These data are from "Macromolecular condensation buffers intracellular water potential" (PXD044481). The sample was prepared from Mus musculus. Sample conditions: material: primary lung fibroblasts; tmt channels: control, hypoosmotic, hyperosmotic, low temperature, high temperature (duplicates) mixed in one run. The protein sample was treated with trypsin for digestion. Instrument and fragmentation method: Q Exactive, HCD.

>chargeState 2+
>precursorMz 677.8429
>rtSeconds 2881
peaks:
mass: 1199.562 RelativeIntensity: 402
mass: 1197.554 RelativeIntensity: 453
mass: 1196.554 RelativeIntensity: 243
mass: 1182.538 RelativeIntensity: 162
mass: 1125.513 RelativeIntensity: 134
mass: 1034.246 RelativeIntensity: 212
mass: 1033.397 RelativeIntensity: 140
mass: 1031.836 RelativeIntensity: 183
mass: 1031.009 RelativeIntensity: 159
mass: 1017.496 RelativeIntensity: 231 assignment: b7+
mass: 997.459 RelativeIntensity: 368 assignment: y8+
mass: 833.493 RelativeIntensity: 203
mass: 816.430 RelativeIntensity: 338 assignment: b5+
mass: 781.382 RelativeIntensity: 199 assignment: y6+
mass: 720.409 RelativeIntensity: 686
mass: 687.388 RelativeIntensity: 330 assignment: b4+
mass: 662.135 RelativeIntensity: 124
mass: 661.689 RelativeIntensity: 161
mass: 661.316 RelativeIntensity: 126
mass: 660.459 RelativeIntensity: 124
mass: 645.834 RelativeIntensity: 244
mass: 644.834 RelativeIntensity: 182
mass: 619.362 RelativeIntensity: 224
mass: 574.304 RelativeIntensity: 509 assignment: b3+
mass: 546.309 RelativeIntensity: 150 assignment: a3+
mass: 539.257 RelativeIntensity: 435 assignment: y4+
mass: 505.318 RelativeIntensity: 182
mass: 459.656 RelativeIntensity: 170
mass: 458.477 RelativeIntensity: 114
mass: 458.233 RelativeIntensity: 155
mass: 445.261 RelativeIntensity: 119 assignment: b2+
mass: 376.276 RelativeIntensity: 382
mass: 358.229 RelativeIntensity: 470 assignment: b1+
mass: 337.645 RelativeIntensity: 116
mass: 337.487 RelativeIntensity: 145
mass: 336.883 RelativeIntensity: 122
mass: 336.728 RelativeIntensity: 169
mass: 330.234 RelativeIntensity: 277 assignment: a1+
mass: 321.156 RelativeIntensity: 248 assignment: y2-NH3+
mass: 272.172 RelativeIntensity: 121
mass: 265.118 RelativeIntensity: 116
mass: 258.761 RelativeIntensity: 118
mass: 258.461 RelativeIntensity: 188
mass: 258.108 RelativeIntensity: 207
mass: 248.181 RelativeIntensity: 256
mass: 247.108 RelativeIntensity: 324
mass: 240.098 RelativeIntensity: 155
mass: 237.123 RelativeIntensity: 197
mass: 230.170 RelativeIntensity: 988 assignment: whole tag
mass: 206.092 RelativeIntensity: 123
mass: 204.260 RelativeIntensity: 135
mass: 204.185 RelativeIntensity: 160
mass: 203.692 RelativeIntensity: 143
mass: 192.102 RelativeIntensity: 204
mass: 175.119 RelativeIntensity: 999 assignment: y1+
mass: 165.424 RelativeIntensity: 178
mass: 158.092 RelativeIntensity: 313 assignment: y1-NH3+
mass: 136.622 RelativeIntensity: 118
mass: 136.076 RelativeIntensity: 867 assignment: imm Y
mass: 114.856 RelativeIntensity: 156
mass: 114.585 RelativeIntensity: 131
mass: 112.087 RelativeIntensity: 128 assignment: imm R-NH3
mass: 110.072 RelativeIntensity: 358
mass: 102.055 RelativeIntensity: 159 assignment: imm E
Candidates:
1. (tmt)-QSELESNYR (99%)
Modifications: a TMT 6/10/11-plex tag on the N-terminus | Elemental formula: C54[13C]4H92N15[15N]O21 | Theoretical neutral mass: 1353.6727 Da | Error: -1.1 ppm | Intensity explained: 44% | Bonds covered: 7 of 8 | Protein match: Protein OS-9 (Os9, Q8K2C7) | Residues: 645-653 | Organism: Mus musculus | Order not fixed by the main ion series: S6-N7